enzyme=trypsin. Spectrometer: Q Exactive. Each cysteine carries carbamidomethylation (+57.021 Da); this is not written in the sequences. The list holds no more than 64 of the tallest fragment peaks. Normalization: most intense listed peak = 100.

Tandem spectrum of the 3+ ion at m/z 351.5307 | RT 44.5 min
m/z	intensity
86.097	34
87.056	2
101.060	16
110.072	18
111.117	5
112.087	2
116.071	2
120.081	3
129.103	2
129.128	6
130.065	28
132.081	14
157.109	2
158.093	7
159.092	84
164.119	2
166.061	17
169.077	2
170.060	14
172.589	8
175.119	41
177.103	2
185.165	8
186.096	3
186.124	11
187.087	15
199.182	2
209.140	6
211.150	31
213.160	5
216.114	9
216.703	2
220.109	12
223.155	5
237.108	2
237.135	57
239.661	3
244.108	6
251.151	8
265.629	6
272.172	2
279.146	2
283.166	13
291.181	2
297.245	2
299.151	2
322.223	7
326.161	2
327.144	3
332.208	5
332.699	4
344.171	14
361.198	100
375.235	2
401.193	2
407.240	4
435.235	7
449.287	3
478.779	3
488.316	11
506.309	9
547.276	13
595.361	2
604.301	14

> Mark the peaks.
86.097: imm(L/I), 110.072: imm(H), 112.087: imm(R-NH3), 157.109: y1-H2O, 158.093: y1-NH3, 159.092: imm(W), 172.589: y2-NH3++, 175.119: y1, 185.165: LV-CO internal, 209.140: a2, 213.160: LV internal, 216.114: GW-CO internal, 223.155: HL-CO internal, 237.135: b2, 244.108: GW internal, 251.151: HL internal, 265.629: y3-NH3++, 322.223: a3, 332.208: b3-H2O, 344.171: y2-NH3, 361.198: y2, 407.240: HLVG internal, 449.287: b4, 506.309: b5, 547.276: y3, 604.301: y4

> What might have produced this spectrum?
VHLVGWWR
Confidence in the match: 0.99
Other contenders: -

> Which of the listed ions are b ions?
b2, b4 and b5.

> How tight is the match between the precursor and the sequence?
The theoretical value, m/z 351.5311, yields a relative error of -1.2 ppm.